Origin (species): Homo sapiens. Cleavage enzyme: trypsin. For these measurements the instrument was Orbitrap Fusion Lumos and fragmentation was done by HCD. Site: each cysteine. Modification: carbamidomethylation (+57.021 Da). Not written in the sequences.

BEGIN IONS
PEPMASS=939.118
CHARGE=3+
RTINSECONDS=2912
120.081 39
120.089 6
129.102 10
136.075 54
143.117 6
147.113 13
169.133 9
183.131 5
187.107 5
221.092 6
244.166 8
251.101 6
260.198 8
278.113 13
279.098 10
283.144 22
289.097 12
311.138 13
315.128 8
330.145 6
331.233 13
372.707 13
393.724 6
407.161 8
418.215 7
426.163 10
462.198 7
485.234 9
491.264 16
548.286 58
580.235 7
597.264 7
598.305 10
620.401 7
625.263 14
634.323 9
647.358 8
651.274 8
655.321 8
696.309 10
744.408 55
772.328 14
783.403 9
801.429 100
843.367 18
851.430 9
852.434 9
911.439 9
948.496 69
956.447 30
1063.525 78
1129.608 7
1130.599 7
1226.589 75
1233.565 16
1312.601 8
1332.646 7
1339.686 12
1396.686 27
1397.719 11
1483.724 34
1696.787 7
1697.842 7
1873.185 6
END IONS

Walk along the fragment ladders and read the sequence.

The precursor's neutral mass is 2814.332 Da, given m/z 939.118 and charge 3+.

y series, read from the C-terminus, starting from water plus a proton (19.018):
y1 147.113: +128.095 = K
y2 260.198: +113.085 = L/I
y3 331.233: +71.035 = A
y4 491.264: +160.031 = C(+57.02)
y5 548.286: +57.022 = G
y6 647.358: +99.072 = V
y7 744.408: +97.050 = P
y8 801.429: +57.021 = G
y9 948.496: +147.067 = F
y10 1063.525: +115.029 = D
y11 1226.589: +163.064 = Y
y12 1339.686: +113.097 = L/I
y14 1483.724: +144.038 = a gap that may be G + S (this step gives no order)
From the last y ion up to MH+: 1331.62 = unidentified residues

Start at 1.007 (a proton) and follow the b series from the N-terminus:
b2 311.138: +310.131 = a gap that may be F + Y (this step gives no order)
b3 426.163: +115.025 = D
b5 625.263: +199.100 = a gap that may be A + Q (this step gives no order)
b6 772.328: +147.065 = F
b7 843.367: +71.039 = A
b8 956.447: +113.080 = L/I
b ion 1233.565: +277.118 = a gap that may be N + Y (this step gives no order)

The complement of y 1483.724 lies 99.06 from b 1233.565: V

Together the steps give <gap 310.131>D<gap 199.100>FAL<gap 277.118>V<gap 144.038>LYDFGPVGCALK, with each open stretch written as its mass. L = Leu or Ile.

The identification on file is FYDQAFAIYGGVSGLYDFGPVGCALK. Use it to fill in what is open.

The gap of 310.131 is FY, calculated 310.132.
The gap of 199.100 is QA, calculated 199.096.
The gap of 277.118 is YGG, calculated 277.106.
The gap of 144.038 is SG, calculated 144.053.
Whole peptide: calculated 2814.336 Da, measured 2814.332.

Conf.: 0.99
Explained peaks:
801.43 y8
1063.53 y10
1226.59 y11
948.50 y9
548.29 y5
744.41 y7
136.08 imm Y
120.08 imm F
1483.72 y14
956.45 b8
1396.69 y13
283.14 a2
843.37 b7
491.26 y4
1233.57 b11
772.33 b6
625.26 b5
278.11 internal YGG
372.71 y7^2
311.14 b2
331.23 y3
147.11 y1
289.10 internal GCA
1339.69 y12
598.31 internal PVGCAL
426.16 b3
279.10 internal YD
129.10 y1-H2O
647.36 y6
315.13 internal DQA
260.20 y2
597.26 a5
462.20 internal DQAF
251.10 internal YD-CO
221.09 internal YG
187.11 internal VS